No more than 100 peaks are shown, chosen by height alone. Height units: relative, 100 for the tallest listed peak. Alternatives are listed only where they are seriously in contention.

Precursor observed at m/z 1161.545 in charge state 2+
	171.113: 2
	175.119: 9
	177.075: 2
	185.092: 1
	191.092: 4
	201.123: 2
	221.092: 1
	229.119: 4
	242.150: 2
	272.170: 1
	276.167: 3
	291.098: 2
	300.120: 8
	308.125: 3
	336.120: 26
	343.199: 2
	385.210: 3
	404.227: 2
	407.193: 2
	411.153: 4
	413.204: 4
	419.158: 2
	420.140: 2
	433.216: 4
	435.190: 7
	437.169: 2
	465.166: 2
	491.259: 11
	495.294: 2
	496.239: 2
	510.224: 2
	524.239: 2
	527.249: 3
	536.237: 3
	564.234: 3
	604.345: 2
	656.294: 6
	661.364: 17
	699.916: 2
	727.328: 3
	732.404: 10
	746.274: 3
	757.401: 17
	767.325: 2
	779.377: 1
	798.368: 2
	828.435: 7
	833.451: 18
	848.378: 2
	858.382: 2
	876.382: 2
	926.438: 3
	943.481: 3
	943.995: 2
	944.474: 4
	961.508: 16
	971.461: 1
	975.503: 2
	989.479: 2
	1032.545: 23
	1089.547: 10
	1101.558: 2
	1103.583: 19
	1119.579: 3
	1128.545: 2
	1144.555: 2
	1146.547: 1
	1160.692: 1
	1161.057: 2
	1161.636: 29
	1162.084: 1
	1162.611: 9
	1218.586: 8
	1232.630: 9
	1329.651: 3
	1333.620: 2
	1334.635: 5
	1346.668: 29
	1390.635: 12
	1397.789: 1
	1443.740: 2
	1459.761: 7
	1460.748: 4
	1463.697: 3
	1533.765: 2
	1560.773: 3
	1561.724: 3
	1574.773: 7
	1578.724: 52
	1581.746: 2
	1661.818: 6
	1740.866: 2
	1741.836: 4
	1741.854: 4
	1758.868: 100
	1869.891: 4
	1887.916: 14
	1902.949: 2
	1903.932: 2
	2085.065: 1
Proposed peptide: DGYVEPSDINEAAQTAGLSQTR (high, 99%)
Modifications: none; Elemental formula: C96H152N28O39; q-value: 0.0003; Source protein: DUF3052 domain-containing protein (SRIMR7_28270, A0ABY3Z6W5); Protein's organism: Streptomyces rimosus; Measured neutral mass: 2321.075 Da
Matched peaks:
y(1)+ 175.119
y(2)+ 276.167
y(3)+ 404.227
y(4)+ 491.259
y(5)+ 604.345
y(6)+ 661.364
y(7)+ 732.404
y(8)+ 833.451
y(9)+ 961.508
y(10)+ 1032.545
y(11)+ 1103.583
y(12)+ 1232.630
y(13)+ 1346.668
y(14)+ 1459.761
y(15)+ 1574.773
y(16)+ 1661.818
y(17)+ 1758.868
y(18)+ 1887.916
b(3)+ 336.120
b(4)+ 435.190
b(5)+ 564.234
y(13)-NH3+ 1329.651
y(15)-NH3++ 779.377
y(17)-H2O+ 1740.866
y(17)-NH3+ 1741.836
y(18)-H2O+ 1869.891
a(3)+ 308.125
a(4)+ 407.193
a(5)+ 536.237
internal GL 171.113
internal PS 185.092
internal LS 201.123
internal GY 221.092
internal VE 229.119
internal AGL 242.150
internal PSD 300.120
internal TAGL 343.199
internal VEPS 413.204
internal PSDIN 527.249
internal PSDINE 656.294

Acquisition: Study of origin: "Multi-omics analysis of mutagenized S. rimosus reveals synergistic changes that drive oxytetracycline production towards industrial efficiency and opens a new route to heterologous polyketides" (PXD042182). Organism(s): Streptomyces rimosus subsp. rimosus. Sample conditions: material: cells. The peptides result from digestion with trypsin. The experiment used Q Exactive HF as its mass spectrometer. The software merged each recognised isotope cluster into one peak at charge 1.